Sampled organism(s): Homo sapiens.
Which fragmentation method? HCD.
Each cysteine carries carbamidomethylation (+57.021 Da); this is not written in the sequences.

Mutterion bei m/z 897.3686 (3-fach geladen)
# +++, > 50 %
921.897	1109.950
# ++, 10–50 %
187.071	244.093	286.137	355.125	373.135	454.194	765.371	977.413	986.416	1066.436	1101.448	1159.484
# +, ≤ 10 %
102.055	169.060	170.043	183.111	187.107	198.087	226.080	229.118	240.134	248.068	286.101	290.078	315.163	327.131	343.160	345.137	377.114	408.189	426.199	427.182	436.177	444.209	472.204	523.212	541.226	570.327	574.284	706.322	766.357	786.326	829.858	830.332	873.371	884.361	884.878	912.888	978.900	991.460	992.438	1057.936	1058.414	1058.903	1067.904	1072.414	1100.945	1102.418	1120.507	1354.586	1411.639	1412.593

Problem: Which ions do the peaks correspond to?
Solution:
  574.284 y7
  991.460 y10 +TCR
  1120.507 y11 +E
  1411.639 y14 +GPH
  706.322 y14++
  829.858 y16++ +SC
  873.371 y17++ +S
  921.897 y18++ +P
  986.416 y19++ +E
  1066.436 y20++ +C
  1109.950 y21++ +S
  1159.484 y22++ +V
  187.071 b2 +EG
  244.093 b3 +G
  373.135 b4 +E
  472.204 b5 +V
  1058.903 b19++
  315.163 y4-H2O
  912.888 y18-H2O++
  977.413 y19-H2O++
  1100.945 y21-H2O++
  169.060 b2-H2O
  226.080 b3-H2O
  355.125 b4-H2O
  454.194 b5-H2O
  541.226 b6-H2O
  102.055 a1
  444.209 a5
  187.107 int(VS)
  229.118 int(EV)
  248.068 int(SC)
  343.160 int(GGEV)
  377.114 int(SCE)
  1101.448 y21-H2O++ isotope

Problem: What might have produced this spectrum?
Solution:
* EGGEVSCEPSSCGPHETCRPSGGSLG (99%)